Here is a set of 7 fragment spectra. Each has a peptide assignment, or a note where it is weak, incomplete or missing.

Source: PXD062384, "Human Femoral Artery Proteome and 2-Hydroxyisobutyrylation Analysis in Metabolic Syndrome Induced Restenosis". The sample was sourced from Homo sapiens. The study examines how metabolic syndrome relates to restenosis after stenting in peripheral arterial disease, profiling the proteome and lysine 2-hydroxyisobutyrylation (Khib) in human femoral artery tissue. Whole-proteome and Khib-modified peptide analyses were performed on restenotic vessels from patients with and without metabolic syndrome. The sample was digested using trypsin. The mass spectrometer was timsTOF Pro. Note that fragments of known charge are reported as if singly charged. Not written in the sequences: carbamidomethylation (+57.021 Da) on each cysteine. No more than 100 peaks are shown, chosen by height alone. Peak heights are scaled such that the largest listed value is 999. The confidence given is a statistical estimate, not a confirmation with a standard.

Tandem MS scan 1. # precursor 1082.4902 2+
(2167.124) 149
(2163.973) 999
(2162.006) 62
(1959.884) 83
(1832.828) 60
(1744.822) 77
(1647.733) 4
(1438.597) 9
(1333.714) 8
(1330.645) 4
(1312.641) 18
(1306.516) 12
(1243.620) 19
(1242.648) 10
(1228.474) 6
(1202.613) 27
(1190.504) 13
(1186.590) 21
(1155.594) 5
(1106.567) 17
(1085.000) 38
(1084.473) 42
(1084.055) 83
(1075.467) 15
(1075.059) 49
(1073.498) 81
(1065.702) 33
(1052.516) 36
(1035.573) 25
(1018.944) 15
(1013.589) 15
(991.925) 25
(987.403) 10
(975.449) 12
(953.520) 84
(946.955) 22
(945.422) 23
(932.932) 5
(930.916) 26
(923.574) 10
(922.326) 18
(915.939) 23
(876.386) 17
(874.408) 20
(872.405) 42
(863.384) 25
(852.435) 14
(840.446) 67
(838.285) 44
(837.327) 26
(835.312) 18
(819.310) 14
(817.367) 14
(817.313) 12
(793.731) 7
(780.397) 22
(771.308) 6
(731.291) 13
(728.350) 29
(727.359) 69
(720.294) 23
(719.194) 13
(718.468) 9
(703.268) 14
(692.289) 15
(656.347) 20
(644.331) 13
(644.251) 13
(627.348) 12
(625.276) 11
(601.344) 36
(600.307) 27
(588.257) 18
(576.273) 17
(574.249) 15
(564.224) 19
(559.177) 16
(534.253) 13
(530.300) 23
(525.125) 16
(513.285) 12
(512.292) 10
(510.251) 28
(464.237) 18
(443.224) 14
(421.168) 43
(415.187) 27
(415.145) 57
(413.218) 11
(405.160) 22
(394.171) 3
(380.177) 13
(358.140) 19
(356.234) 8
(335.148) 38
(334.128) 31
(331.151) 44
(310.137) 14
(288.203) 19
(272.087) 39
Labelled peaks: -
Proposed peptide: none found

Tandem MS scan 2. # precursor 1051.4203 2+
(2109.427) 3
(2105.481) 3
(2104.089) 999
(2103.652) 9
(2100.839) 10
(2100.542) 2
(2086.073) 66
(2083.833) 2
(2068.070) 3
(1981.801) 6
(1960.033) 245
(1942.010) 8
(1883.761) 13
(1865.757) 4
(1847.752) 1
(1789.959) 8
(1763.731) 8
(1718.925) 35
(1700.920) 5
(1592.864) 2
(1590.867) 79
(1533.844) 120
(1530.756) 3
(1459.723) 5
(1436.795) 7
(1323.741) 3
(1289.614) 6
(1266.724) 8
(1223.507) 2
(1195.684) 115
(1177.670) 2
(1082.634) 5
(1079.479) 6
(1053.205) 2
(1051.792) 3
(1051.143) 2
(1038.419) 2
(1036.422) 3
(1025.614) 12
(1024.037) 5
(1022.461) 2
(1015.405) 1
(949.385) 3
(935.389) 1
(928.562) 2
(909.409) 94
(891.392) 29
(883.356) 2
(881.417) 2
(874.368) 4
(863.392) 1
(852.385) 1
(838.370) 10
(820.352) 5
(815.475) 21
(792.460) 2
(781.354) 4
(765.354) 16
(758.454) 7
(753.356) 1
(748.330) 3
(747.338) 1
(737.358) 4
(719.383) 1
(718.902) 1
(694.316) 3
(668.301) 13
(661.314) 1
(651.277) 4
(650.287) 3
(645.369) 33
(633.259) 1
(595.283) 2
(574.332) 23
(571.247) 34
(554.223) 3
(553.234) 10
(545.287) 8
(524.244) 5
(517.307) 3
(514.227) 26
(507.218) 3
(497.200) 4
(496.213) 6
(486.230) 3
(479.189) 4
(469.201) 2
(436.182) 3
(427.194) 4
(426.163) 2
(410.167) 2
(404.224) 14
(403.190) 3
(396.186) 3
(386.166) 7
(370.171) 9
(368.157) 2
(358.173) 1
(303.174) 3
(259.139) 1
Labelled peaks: -
Proposed peptide: no reliable match

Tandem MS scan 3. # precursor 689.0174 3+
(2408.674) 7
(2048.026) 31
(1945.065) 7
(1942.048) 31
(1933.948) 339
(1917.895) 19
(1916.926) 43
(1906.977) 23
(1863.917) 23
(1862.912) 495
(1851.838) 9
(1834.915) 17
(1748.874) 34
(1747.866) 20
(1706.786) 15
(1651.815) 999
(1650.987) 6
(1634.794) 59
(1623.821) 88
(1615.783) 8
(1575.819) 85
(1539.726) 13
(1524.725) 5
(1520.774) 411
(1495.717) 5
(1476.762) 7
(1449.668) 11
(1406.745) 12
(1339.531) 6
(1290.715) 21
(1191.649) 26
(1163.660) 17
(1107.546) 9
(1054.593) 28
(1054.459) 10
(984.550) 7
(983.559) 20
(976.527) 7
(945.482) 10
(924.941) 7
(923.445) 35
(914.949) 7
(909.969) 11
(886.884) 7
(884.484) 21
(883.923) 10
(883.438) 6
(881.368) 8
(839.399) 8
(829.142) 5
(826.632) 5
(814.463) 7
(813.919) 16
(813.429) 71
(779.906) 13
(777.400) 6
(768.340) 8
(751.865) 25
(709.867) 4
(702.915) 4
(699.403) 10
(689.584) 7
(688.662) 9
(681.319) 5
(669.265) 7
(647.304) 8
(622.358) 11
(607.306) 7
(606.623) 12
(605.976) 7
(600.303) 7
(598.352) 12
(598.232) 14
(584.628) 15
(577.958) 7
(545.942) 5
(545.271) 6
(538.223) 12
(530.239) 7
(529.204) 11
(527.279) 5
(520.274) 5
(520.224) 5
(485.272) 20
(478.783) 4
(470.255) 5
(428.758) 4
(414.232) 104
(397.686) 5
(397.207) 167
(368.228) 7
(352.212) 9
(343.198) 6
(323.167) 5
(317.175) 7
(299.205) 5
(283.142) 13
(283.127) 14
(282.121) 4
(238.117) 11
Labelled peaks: -
Proposed peptide: not identified

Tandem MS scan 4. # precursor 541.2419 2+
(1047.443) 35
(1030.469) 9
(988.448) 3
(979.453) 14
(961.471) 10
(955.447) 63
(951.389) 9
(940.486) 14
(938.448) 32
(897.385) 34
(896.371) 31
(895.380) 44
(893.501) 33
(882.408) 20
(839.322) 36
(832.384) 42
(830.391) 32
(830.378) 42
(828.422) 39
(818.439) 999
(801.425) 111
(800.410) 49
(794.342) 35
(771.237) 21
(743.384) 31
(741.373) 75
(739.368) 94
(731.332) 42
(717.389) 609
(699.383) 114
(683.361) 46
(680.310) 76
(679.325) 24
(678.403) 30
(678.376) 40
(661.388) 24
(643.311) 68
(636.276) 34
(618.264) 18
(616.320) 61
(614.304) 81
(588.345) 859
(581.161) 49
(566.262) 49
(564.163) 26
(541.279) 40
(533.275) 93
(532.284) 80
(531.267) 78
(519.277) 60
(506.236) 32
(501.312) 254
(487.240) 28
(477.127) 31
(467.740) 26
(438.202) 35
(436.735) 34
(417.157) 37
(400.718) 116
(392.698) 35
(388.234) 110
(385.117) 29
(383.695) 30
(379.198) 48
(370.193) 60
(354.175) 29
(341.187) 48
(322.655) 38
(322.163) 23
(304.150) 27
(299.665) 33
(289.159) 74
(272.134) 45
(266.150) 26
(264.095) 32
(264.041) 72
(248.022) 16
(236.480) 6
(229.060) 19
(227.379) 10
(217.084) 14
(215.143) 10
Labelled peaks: -
Proposed peptide: no reliable match

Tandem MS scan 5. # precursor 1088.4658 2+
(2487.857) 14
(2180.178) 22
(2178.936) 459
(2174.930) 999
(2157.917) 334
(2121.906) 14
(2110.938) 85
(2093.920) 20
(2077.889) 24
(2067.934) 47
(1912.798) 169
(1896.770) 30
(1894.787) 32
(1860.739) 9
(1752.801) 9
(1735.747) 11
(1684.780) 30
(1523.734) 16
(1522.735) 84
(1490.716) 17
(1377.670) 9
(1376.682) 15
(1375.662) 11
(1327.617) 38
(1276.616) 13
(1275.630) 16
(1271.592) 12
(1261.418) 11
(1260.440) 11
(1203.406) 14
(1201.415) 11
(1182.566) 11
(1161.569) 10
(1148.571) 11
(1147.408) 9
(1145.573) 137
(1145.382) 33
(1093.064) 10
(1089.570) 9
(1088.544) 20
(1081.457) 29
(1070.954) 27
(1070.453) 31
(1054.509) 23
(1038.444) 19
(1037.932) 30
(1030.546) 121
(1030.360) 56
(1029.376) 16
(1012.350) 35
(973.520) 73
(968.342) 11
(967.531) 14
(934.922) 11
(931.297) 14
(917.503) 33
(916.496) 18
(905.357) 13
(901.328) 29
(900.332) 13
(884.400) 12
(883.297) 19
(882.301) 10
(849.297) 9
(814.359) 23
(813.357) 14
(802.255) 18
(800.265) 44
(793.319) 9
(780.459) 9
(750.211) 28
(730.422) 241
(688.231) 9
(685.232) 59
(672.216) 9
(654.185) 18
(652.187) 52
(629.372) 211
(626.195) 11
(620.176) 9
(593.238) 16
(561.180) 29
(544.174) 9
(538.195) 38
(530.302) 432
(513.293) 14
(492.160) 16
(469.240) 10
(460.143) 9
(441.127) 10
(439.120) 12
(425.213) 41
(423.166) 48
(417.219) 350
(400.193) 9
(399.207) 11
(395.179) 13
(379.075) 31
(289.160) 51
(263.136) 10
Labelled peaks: -
Proposed peptide: unknown

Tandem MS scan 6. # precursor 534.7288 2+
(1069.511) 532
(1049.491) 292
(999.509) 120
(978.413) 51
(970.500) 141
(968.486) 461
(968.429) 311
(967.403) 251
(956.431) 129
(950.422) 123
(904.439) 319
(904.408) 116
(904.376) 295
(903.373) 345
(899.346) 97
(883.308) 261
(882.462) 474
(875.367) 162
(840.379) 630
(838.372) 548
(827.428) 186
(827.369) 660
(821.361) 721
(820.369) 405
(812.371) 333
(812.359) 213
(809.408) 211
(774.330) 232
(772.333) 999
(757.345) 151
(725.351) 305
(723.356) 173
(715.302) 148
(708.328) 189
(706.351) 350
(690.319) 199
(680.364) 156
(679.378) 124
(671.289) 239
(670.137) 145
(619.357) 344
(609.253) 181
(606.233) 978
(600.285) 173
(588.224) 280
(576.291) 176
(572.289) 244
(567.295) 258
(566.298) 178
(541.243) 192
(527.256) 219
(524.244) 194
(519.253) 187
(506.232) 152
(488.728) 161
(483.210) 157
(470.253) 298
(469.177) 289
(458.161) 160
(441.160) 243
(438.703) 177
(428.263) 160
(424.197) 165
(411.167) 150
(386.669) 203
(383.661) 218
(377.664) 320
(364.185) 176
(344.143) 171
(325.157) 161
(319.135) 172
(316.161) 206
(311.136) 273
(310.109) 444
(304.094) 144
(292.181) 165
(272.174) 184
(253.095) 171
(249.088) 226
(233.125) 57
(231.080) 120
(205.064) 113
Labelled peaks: -
Proposed peptide: unknown

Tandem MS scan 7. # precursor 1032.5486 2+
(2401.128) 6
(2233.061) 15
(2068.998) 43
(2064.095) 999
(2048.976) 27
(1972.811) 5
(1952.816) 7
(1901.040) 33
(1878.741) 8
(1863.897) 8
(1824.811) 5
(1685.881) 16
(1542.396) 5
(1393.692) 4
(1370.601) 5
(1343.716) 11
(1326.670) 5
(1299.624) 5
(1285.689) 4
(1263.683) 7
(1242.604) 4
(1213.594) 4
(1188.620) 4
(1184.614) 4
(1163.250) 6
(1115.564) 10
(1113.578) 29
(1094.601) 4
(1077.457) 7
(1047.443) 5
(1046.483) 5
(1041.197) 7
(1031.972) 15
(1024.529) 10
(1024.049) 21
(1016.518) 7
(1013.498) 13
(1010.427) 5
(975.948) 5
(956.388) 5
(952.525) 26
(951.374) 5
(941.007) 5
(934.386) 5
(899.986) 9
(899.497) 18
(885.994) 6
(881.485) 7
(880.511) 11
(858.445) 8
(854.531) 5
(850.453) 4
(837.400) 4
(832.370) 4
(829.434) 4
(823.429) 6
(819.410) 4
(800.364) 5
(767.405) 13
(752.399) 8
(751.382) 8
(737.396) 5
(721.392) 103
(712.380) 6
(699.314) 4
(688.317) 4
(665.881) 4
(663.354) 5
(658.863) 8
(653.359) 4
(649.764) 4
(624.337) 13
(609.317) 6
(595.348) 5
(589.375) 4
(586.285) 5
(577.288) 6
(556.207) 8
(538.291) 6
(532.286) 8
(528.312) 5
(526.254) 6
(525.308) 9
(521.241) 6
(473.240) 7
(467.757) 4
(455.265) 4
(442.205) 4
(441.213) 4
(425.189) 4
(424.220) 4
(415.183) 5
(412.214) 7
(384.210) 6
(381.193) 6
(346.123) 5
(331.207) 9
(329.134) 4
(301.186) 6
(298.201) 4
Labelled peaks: -
Proposed peptide: unassigned